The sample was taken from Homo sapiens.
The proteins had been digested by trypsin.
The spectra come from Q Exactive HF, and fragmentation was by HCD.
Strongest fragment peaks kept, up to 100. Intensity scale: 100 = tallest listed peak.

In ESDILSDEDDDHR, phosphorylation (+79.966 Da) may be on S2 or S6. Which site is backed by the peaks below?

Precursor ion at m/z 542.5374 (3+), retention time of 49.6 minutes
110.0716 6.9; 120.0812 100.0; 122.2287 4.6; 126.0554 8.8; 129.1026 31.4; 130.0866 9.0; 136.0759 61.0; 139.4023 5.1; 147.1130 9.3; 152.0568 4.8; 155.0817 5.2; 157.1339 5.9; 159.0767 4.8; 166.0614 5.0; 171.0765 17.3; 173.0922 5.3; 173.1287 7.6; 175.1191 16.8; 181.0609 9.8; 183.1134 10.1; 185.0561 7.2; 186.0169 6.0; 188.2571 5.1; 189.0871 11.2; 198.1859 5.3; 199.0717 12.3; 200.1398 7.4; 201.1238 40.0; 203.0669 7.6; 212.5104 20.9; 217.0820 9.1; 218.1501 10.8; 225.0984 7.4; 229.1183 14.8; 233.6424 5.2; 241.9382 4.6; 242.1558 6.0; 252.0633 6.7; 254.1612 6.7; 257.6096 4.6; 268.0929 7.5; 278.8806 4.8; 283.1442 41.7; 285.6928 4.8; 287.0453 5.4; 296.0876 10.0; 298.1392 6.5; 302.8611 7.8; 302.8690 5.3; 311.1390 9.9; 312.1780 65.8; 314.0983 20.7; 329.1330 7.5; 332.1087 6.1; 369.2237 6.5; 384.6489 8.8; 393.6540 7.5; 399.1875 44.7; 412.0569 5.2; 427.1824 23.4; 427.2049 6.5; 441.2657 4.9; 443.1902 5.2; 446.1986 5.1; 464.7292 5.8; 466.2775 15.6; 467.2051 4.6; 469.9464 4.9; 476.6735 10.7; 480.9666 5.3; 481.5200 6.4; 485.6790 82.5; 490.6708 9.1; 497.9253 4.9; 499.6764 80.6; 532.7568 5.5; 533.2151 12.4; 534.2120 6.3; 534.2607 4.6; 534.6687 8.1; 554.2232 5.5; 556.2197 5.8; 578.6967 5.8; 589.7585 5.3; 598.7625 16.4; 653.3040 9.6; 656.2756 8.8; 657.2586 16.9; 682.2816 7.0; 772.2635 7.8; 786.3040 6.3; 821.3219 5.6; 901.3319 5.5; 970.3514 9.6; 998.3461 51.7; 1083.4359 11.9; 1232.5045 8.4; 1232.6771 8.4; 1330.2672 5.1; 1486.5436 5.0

Looking at b2 at 217.0820, b3 at 332.1087 and y8(2+) at 534.6687, the match is with S6, not with S2. The modification is assigned to S6: ESDILS(ph)DEDDDHR.

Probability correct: 0.99
Interpreted peaks:
485.6790	y8-98(2+)
312.1780	y2
427.1824	b4-18
314.0983	b3-18
657.2586	y5
175.1191	y1
598.7625	y10-98(2+)
199.0717	b2-18
1083.4359	y9-98
189.0871	a2
970.3514	y8-98
217.0820	b2
656.2756	y11-98(2+)
384.6489	y6-18(2+)
534.6687	y8(2+)
329.1330	y5(2+)
393.6540	y6(2+)
110.0716	immonium H
427.2049	y3
786.3040	y6
332.1087	b3
901.3319	y7